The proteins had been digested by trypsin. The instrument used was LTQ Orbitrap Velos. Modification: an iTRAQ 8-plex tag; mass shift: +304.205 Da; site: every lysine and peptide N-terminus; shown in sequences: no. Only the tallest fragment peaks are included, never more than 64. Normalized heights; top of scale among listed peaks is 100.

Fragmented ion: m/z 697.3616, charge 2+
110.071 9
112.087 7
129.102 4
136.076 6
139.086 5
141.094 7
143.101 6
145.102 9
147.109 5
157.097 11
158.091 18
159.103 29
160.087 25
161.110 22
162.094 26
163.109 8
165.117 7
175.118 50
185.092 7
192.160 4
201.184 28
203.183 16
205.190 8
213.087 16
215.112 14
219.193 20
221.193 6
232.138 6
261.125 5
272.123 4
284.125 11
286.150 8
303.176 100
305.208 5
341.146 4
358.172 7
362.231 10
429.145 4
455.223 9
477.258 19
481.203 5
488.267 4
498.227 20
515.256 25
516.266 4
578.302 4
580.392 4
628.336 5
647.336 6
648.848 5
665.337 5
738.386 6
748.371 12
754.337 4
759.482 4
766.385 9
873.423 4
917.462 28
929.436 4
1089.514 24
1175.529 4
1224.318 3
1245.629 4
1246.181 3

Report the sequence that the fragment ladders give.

The precursor is at m/z 697.3616, its charge is 2+, and its neutral mass is 1392.709 Da.

y fragments, read from the C-terminus, starting with one water and one proton (19.018):
y1 175.118: +156.100 = R
y2 232.138: +57.020 = G
y3 303.176: +71.038 = A
y5 515.256: +212.080 = a mass that would fit D + P
y6 628.336: +113.080 = L/I
y? 917.462: +289.126 = a stretch that the mass alone does not identify
Last y ion to whole peptide (MH+): 476.25 = a mass that would fit D + G, after taking off the terminal +304.21

b series, N-terminal residue first, counted from a proton (1.007):
b1 362.231: +361.224 = G with the terminal +304.21
b2 477.258: +115.027 = D
b3 578.302: +101.044 = T
b4 665.337: +87.035 = S
b5 766.385: +101.048 = T

These singly charged ions give only part of the sequence: GDTSTL[212.080 Da]AGR. I and L are not distinguished.

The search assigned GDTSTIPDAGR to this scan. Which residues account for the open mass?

Gap 212.080 -> PD (212.080)
The whole peptide comes to 1392.715 Da, against 1392.709 measured.

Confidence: very high, 99%
Labelled peaks: 112.087 [imm R-NH3] | 158.091 [y1-NH3+] | 175.118 [y1+] | 185.092 [int. PD-CO] | 213.087 [int. PD] | 215.112 [y2-NH3+] | 232.138 [y2+] | 286.150 [y3-NH3+] | 303.176 [y3+] | 305.208 [cleaved tag] | 341.146 [int. PDAG] | 362.231 [b1+] | 477.258 [b2+] | 498.227 [y5-NH3+] | 515.256 [y5+] | 578.302 [b3+] | 628.336 [y6+] | 665.337 [b4+] | 738.386 [a5+] | 748.371 [b5-H2O+] | 766.385 [b5+] | 917.462 [y9+]